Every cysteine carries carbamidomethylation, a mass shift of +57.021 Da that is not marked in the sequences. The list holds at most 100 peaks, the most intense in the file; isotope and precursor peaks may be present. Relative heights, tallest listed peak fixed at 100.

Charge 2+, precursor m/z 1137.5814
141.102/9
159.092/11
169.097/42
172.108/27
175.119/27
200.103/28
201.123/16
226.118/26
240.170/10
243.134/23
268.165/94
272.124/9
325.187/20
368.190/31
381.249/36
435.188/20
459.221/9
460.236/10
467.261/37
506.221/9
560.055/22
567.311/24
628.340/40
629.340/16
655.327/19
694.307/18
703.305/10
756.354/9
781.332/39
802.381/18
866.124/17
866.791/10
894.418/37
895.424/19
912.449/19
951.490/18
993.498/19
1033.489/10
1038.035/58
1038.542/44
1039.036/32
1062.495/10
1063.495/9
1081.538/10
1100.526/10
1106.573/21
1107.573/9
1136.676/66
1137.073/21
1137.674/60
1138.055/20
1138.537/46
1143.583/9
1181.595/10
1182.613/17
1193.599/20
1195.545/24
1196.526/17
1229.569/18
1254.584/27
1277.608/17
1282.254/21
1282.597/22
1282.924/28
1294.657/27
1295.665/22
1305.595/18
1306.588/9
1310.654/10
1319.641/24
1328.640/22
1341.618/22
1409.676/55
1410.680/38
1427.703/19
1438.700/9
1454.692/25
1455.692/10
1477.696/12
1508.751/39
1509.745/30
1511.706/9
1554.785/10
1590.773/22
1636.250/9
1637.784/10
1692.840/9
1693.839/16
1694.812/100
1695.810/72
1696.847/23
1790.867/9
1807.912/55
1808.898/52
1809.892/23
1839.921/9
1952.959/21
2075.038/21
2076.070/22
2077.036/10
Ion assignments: 694.307 is y6, 781.332 is y7 +S, 894.418 is y8 +L, 993.498 is y9 +V, 1106.573 is y10 +L, 1193.599 is y11 +S, 1294.657 is y12 +T, 1409.676 is y13 +D, 1508.751 is y14 +V, 1637.784 is y15 +E, 1694.812 is y16 +G, 1807.912 is y17 +L, 2075.038 is y20 +PAV, 1038.035 is y20^2, 200.103 is b3 +GAA, 368.190 is b5 +PA, 467.261 is b6 +V, 1081.538 is b12, 201.123 is y2-NH3, 1277.608 is y12-NH3, 1790.867 is y17-NH3, 172.108 is a3, 268.165 is internal-PAV, 381.249 is internal-PAVL, 567.311 is internal-PAVLGE, 895.424 is y8 isotope, 1038.542 is y20^2 isotope, 1039.036 is y20^2 2nd isotope, 1107.573 is y10 isotope, 1295.665 is y12 isotope, 1410.680 is y13 isotope, 1509.745 is y14 isotope, 1695.810 is y16 isotope
Proposed peptide: GAAPAVLGEVDTSLVLSSMEEAK
P(correct): 0.99
Mods: none
Formula: C97H164N24O36S
Calculated monoisotopic mass: 2273.1461 Da
Precursor error: +1.0 ppm
Backbone bonds with an ion: 14 of 22
Source protein: Myeloperoxidase (MPO, P05164)
Residues: 48-70
Organism: Homo sapiens
Residues whose order the peaks leave open: G1-A3, P4-A5, S18-K23

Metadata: This one is from Homo sapiens. Recorded for this sample: strain: NB4; material: cells; medium: RPMI-1640; method: label-free nanoLC-MS/MS, Q Exactive, Top10 HCD. The method of fragmentation was HCD.